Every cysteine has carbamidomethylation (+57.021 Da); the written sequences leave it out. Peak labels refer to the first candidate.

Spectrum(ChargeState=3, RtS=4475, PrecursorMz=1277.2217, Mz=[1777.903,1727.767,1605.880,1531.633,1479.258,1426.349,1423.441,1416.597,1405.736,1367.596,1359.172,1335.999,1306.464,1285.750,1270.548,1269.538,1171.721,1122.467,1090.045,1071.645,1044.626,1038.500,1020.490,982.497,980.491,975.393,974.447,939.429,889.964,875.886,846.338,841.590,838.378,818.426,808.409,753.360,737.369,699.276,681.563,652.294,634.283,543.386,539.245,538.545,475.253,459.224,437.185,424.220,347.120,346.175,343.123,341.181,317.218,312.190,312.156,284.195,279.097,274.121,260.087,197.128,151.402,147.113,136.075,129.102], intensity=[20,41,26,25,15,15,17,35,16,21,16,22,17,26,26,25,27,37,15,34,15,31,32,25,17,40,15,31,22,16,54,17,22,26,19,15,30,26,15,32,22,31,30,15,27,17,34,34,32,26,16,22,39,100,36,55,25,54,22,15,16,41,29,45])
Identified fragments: 147.113 y1, 424.220 y3, 539.245 y4, 699.276 y5, 846.338 y6, 975.393 y7, 1122.467 y8, 1269.538 y9, 1416.597 y10, 1531.633 y11, 1727.767 y13, 652.294 b6, 838.378 b7, 939.429 b8, 1038.500 b9, 129.102 y1-H2O, 343.123 b4-H2O, 634.283 b6-H2O, 1020.490 b9-H2O, 1367.596 b13-NH3, 260.087 internal-GSD, 312.156 internal-PVD, 347.120 internal-GSDS, 459.224 internal-PVDF, 753.360 internal-PVDFFF, 136.075 imm(Y), 1270.548 y9 iso1
Proposed peptides:
#1 DSTGKYWTVGSDSAVTSSGDTPVDFFFEFCDYNK: 90%
Matched intensity: 46%
Cleavages seen: 15 of 33
From protein: Fascin (FSCN1, Q16658)
Location: 427-460
Species: Homo sapiens
Measured neutral mass: 3828.643 Da
Order taken from the database: D1-Y6, G10-T21, P22-V23, Y32-N33

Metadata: The specimen is from Homo sapiens. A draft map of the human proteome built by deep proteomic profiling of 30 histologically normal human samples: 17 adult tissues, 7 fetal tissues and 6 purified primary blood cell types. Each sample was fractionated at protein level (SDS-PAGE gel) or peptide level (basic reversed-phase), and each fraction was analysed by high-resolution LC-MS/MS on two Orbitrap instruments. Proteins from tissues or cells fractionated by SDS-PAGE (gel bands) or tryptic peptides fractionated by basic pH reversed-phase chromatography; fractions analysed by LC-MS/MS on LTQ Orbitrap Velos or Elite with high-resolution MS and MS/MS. The sample: clinical group: histologically normal; time: fetal; material: heart; extract: basic reversed-phase peptide fractionation; method: basic reversed-phase fractionation, LTQ Orbitrap Elite; fraction: 12. The enzyme used for digestion was trypsin. Fragmentation was done with HCD.